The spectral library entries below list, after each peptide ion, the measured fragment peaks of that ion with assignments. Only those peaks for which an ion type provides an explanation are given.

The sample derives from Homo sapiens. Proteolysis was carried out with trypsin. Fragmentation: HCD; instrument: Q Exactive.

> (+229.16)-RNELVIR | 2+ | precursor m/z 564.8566
158.09: 0.085 <y1-NH3>
175.12: 0.626 <y1>
230.17: 0.431 <tag ion>
271.18: 0.060 <y2-NH3>
371.72: 0.133 <b4^2+>
386.27: 0.061 <b1>
421.26: 0.131 <b5^2+>
500.36: 0.107 <y4>
555.85: 0.091 <precursor-H2O^2+>
556.34: 1.000 <precursor-NH3^2+>
612.33: 0.082 <b3-NH3>
629.36: 0.076 <b3>
725.41: 0.147 <b4-NH3>
742.44: 0.060 <b4>
743.44: 0.132 <y6>
813.51: 0.144 <a5>
824.48: 0.143 <b5-NH3>
841.51: 0.176 <b5>
Reliability: 95%

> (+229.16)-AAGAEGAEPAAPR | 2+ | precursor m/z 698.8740
169.10: 0.145 <PA internal>
175.12: 0.082 <y1>
230.17: 0.576 <tag ion>
240.13: 0.088 <PAA internal>
255.14: 0.370 <y2-NH3>
272.17: 0.238 <y2>
273.21: 0.248 <a1>
301.21: 0.321 <b1>
326.18: 0.168 <y3-NH3>
344.25: 0.146 <a2>
372.24: 0.179 <b2>
429.27: 0.155 <b3>
472.31: 0.060 <a4>
494.27: 0.087 <y5-NH3>
500.30: 0.155 <b4>
511.30: 1.000 <y5>
601.35: 0.170 <a5>
629.35: 0.174 <b5>
686.36: 0.269 <b6>
757.40: 0.321 <b7>
768.40: 0.281 <y8>
858.45: 0.077 <a8>
886.45: 0.737 <b8>
1025.50: 0.198 <y11>
1054.53: 0.076 <b10>
1096.53: 0.277 <y12>
1125.57: 0.137 <b11>
Reliability: 99%

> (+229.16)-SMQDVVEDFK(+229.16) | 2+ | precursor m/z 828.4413
120.08: 0.101 <imm F>
230.17: 0.992 <tag ion>
289.21: 0.159 <a1>
317.20: 0.312 <b1>
376.28: 0.478 <y1>
420.25: 0.101 <a2>
448.24: 0.187 <b2>
523.34: 0.791 <y2>
576.30: 0.168 <b3>
638.37: 0.197 <y3>
691.33: 1.000 <b4>
767.41: 0.212 <y4>
790.40: 0.347 <b5>
866.48: 0.172 <y5>
889.47: 0.212 <b6>
965.55: 0.146 <y6>
1018.50: 0.109 <b7>
1080.58: 0.074 <y7>
1133.53: 0.410 <b8>
Reliability: 99%